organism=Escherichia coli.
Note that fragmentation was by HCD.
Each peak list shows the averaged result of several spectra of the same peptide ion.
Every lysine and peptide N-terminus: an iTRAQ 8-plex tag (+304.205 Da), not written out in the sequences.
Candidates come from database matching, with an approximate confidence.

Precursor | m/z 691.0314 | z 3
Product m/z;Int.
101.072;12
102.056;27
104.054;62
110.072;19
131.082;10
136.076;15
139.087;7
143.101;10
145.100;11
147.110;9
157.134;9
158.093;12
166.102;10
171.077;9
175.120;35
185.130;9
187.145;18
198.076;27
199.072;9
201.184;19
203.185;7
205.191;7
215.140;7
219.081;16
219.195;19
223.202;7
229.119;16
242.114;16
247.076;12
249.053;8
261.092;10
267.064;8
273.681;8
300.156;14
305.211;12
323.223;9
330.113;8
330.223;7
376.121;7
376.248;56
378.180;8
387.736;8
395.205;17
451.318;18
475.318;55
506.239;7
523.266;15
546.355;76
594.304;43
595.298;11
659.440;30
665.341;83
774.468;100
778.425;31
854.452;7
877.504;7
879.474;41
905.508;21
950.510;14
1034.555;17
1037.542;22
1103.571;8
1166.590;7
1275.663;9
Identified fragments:
175.120 y1 +R
395.205 y3 +GY
523.266 y4 +Q
594.304 y5 +A
665.341 y6 +A
778.425 y7 +I
879.474 y8 +T
950.510 y9 +A
1037.542 y10 +S
1166.590 y11 +E
376.248 b1 +A
475.318 b2 +V
546.355 b3 +A
659.440 b4 +I
774.468 b5 +D
905.508 b6 +M
1034.555 b7 +E
158.093 y1-17
378.180 y3-17
506.239 y4-17
1103.571 b8-18
1275.663 b10-18
877.504 a6
157.134 internal AI-28
185.130 internal AI
187.145 internal TI-28
215.140 internal TI
219.081 internal DM-28
229.119 internal ID
247.076 internal DM
261.092 internal ME
300.156 internal AID
376.121 internal DME
101.072 immonium Q
102.056 immonium E
104.054 immonium M
136.076 immonium Y
305.211 intact tag
595.298 y5 M+1
Candidate: AVAIDMESATIAAQGYR [0.99]
Modified residues: only the fixed ones
Formula: C82[13C]7H147N24[15N]O29S
Calculated monoisotopic mass: 2070.0722 Da
Explained intensity: 78%
Source protein: AMP nucleosidase (amn, P0AE12)
Location: 399-415
Protein's organism: Escherichia coli
Order not shown by the fragments: G15-Y16